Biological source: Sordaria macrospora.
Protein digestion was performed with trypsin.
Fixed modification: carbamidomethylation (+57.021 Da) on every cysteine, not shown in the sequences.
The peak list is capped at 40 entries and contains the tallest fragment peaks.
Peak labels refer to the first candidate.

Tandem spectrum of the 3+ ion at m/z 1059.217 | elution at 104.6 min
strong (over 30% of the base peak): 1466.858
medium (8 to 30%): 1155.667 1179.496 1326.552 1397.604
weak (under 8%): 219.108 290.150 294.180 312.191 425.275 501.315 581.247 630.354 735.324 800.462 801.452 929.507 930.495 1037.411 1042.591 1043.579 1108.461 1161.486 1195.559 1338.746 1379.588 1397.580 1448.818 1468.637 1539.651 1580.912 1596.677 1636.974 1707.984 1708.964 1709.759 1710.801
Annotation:
- y4, 501.32
- y5, 630.35
- y7, 800.46
- y8, 929.51
- y9, 1042.59
- y10, 1155.67
- y13, 1466.86
- y15, 1636.97
- y16, 1707.98
- b9, 1037.41
- b10, 1108.46
- b11, 1179.50
- b12, 1326.55
- b13, 1397.60
- b14, 1468.64
- b15, 1539.65
- b16, 1596.68
- b17, 1709.76
- b11-H2O, 1161.49
- b11-H2O++, 581.25
- b13-H2O, 1379.59
- internal AAF, 290.15
- internal IPT-H2O, 294.18
- internal IPT, 312.19
- internal IPTI, 425.28
Peptide: EAEADKDFMAAFAAAGIPTILIEGIEPTRK
P(correct): 99%
Not ruled out: none found
Mods: none
Formula: C142H227N35O45S
Explained intensity: 90%
From protein: Glycosyltransferase family 8 protein (SMACR_06656, A0A8S8ZWB6)
Protein positions: 47-76
Protein's organism: Sordaria macrospora
Observed mass: 3174.629 Da
Residues whose order the peaks leave open: E1-M9, P18-I20, G24-I25, P27-K30